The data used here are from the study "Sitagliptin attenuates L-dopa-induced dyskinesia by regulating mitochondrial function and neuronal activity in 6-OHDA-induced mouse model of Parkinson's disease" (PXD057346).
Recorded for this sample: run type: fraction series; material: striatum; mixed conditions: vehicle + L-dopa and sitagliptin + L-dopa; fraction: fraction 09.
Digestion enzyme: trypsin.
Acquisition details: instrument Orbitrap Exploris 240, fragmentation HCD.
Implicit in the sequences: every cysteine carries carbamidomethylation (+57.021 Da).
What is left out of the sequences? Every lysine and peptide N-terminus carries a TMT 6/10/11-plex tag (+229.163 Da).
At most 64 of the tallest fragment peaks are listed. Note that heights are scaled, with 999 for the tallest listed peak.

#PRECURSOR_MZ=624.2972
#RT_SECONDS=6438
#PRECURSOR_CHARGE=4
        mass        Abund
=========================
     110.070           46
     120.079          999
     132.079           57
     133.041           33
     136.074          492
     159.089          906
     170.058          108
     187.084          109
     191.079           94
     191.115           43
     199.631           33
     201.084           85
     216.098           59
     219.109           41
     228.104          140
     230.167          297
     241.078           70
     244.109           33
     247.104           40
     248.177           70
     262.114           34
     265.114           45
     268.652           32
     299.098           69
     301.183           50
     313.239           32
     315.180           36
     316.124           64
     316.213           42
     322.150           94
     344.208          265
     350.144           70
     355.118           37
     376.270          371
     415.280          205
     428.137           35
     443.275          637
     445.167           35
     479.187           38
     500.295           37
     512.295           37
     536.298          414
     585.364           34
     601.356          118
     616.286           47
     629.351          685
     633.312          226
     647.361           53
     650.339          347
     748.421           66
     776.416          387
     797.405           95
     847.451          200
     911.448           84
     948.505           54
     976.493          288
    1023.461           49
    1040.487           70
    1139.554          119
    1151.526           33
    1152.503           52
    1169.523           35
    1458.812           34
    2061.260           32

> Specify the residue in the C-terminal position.
The residue is lysine (K).

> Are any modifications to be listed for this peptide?
No, none.

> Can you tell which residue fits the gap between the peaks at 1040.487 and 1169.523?
The two peaks differ by 129.036; this matches glutamate (E), residue mass 129.043.

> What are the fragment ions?
120.079 is F immonium | 133.041 is C(cam) immonium | 136.074 is Y immonium | 159.089 is W immonium | 191.115 is int(FA-CO) | 201.084 is int(AE) | 219.109 is int(FA) | 230.167 is intact tag | 262.114 is int(NF) | 268.652 is y2^2 | 316.124 is int(WE) | 316.213 is a1 | 322.150 is int(YW-CO) | 344.208 is b1 | 350.144 is int(YW) | 376.270 is y1 | 415.280 is a2 | 443.275 is b2 | 445.167 is int(WEE) | 479.187 is int(EYW) | 536.298 is y2 | 601.356 is a3 | 629.351 is b3 | 633.312 is y3-NH3 | 650.339 is y3 | 748.421 is a4 | 776.416 is b4 | 797.405 is y4 | 847.451 is b5 | 911.448 is y5 | 948.505 is a6 | 976.493 is b6 | 1023.461 is y6-NH3 | 1040.487 is y6 | 1139.554 is b7 | 1151.526 is y7-H2O | 1152.503 is y7-NH3 | 1169.523 is y7

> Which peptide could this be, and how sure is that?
{"NVWFAEYWEENFNCK": "very high"}

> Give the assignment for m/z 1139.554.
Identity of m/z 1139.554: b7 - the first 7 residues (NVWFAEY), charge 1+.